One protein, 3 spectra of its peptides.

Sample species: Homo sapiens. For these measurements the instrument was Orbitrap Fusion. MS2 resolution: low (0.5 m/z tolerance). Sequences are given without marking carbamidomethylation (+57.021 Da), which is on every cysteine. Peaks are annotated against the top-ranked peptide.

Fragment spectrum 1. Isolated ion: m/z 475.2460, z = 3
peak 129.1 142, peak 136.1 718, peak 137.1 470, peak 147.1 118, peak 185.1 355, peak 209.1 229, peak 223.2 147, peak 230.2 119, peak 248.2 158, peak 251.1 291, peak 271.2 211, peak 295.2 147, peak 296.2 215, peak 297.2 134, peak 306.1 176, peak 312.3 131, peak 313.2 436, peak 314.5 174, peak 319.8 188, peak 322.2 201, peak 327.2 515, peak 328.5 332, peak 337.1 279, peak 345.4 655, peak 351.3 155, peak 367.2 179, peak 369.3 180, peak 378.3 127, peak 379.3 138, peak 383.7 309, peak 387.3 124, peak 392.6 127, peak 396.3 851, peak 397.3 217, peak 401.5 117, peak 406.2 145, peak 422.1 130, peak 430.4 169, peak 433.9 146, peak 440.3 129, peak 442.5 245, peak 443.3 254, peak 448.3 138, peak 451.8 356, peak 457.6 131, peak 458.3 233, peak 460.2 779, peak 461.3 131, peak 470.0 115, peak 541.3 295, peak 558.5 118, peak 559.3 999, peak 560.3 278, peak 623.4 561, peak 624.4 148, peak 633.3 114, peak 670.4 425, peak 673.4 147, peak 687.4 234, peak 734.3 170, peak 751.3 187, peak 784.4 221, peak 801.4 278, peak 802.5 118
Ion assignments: y1 at 185.1 | y2 at 313.2 | y3 at 460.2 | y4 at 623.4 | y5 at 751.3 | b4 at 458.3 | b5 at 559.3 | b6 at 673.4 | b6²⁺ at 337.1 | b7 at 801.4 | b7²⁺ at 401.5 | y2-H2O at 295.2 | y2-NH3 at 296.2 | b3-H2O at 327.2 | b4-H2O at 440.3 | Imm-Y at 136.1 | y3 13C at 461.3 | b5 13C at 560.3 | y4 13C at 624.4 | b7 13C at 802.5
Possible identities:
- K(+8.01)AHLTNQYM(+15.99)QR(+10.01): 0.99

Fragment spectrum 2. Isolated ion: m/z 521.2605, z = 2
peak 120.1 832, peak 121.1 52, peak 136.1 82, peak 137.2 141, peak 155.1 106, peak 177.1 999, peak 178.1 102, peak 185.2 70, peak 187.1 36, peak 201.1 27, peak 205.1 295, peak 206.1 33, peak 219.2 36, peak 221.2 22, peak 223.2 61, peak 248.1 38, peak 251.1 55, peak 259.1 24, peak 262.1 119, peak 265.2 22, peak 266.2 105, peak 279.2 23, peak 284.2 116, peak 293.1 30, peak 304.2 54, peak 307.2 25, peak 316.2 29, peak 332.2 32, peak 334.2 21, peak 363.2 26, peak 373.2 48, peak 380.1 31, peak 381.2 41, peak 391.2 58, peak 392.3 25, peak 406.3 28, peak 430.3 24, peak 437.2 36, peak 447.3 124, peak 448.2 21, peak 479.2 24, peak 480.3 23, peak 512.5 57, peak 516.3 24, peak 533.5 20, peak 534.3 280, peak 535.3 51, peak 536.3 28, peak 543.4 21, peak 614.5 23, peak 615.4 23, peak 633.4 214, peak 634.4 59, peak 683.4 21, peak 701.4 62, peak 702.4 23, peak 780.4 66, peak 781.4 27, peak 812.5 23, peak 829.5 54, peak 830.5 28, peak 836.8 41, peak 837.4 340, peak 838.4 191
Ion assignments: y1 at 155.1 | y2 at 284.2 | y3 at 447.3 | y4 at 534.3 | y5 at 633.4 | y6 at 780.4 | y7 at 837.4 | b2 at 205.1 | b3 at 262.1 | y1-H2O at 137.2 | y2-H2O at 266.2 | y3-NH3 at 430.3 | y4-H2O at 516.3 | b2-H2O at 187.1 | b4-H2O at 391.2 | a2 at 177.1 | Imm-F at 120.1 | Imm-Y at 136.1 | y3 13C at 448.2 | y4 13C at 535.3 | y5 13C at 634.4 | y6 13C at 781.4 | y7 13C at 838.4
Possible identities:
- GFGFVSYEK(+8.01): 0.99

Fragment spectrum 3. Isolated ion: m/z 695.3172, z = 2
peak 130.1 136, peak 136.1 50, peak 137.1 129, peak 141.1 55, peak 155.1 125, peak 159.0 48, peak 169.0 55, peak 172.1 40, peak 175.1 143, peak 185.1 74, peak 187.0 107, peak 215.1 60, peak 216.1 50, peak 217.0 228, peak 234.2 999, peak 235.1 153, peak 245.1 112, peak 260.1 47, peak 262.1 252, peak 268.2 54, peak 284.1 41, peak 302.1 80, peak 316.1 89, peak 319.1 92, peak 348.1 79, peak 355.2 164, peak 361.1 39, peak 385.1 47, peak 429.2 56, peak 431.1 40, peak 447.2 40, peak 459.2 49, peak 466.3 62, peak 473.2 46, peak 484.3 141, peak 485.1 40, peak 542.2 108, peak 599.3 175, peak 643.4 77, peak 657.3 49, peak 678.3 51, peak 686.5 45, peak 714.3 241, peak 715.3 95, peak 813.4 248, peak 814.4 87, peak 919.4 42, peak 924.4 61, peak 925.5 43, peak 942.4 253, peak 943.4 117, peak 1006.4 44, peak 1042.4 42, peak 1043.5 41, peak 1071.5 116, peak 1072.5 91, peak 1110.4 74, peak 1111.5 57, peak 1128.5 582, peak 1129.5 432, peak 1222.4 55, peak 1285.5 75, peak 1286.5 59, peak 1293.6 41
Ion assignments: y1 at 155.1 | y2 at 268.2 | y3 at 355.2 | y4 at 484.3 | y5 at 599.3 | y6 at 714.3 | y7 at 813.4 | y8 at 942.4 | y9 at 1071.5 | y10 at 1128.5 | b2 at 262.1 | b3 at 319.1 | y1-H2O at 137.1 | y4-H2O at 466.3 | y8-H2O at 924.4 | y10-H2O at 1110.4 | b2-NH3 at 245.1 | b3-NH3 at 302.1 | b4-NH3 at 431.1 | a2 at 234.2 | y4 13C at 485.1 | y6 13C at 715.3 | y7 13C at 814.4 | y8 13C at 943.4 | y9 13C at 1072.5 | y10 13C at 1129.5
Possible identities:
- NFGEEVDDESLK(+8.01): 0.99

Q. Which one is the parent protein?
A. Polyadenylate-binding protein 4 (PABPC4, Q13310).

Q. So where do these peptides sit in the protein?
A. NFGEEVDDESLK (197-208), GFGFVSYEK (232-240), KAHLTNQYMQR (375-385).

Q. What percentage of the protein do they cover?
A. 5%, that is 32 of 644 residues.